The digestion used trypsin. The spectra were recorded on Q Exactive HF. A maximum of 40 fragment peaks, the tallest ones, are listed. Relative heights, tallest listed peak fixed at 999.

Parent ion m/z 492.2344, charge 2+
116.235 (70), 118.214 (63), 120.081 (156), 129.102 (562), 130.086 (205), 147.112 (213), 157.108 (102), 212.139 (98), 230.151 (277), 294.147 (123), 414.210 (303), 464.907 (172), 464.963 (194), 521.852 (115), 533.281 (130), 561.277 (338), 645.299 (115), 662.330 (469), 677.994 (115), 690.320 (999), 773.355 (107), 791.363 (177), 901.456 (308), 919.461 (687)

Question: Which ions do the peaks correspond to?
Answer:
  147.112 y1+ +K
  294.147 y2+ +M[Oxidation]
  414.210 b3+ +RQE
  561.277 b4+ +F
  690.320 b5+ +E
  129.102 y1-H2O+
  130.086 y1-NH3+
  230.151 y2-CH4SO+
  773.355 b6-CH4SO+
  533.281 a4+
  662.330 a5+
  120.081 Imm-F

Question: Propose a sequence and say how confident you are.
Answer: RQEFEM[Oxidation]K (99%)